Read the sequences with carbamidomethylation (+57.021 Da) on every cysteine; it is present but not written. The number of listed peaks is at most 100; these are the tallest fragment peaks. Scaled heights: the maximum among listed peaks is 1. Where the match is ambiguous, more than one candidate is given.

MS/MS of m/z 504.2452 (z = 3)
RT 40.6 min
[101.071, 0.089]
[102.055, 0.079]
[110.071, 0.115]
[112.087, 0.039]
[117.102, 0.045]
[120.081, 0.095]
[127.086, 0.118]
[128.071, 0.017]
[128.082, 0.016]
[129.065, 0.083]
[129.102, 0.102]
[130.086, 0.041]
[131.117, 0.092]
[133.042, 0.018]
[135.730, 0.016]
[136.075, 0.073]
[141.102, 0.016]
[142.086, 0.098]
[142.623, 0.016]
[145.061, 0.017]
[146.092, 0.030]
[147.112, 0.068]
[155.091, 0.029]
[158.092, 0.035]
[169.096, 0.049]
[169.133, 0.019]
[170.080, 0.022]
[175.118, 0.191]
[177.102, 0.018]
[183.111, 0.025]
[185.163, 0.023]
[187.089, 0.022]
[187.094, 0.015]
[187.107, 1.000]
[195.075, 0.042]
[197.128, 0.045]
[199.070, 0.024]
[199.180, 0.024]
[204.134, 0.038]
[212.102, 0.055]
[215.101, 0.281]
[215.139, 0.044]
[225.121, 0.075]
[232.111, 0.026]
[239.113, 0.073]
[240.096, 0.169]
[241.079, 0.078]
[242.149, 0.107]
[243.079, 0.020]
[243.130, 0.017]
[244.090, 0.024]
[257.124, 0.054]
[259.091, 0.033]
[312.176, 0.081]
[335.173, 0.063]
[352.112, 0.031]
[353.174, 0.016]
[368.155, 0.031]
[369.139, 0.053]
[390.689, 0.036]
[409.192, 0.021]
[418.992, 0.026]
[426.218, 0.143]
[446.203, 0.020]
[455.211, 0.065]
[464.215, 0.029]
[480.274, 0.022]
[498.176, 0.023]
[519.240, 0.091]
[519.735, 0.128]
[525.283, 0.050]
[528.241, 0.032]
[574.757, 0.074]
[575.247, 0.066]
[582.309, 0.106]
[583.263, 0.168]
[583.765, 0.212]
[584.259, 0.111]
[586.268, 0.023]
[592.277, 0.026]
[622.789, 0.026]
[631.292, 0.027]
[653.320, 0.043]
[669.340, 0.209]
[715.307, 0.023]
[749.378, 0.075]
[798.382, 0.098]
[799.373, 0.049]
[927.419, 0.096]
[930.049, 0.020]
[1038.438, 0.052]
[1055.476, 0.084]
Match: DVIQQEESGVNHR - 99%
Mods: none | Share of listed intensity explained: 59% | Bond coverage: 11 of 12 | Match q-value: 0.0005 | Neutral mass: 1509.714 Da | Order not shown by the fragments: D1-V2
Identified fragments: 101.07 (Q immonium), 102.06 (E immonium), 110.07 (H immonium), 112.09 (R-NH3 immonium), 145.06 (SG internal), 158.09 (y1-NH3), 175.12 (y1), 187.11 (a2), 215.10 (b2), 241.08 (EE-H2O internal), 242.15 (IQ internal), 257.12 (QQ internal), 259.09 (EE internal), 312.18 (y2), 335.17 (y6^2+), 390.69 (y7-H2O^2+), 409.19 (y3-NH3), 426.22 (y3), 455.21 (y8-H2O^2+), 464.22 (y8^2+), 519.24 (y9-H2O^2+), 519.74 (y9-NH3^2+), 525.28 (y4), 528.24 (y9^2+), 582.31 (y5), 583.26 (y10-H2O^2+), 583.77 (y10-NH3^2+), 592.28 (y10^2+), 669.34 (y6), 798.38 (y7), 927.42 (y8), 1055.48 (y9)

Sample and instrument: Cleavage enzyme: trypsin. Instrument = Q Exactive; fragmentation = HCD.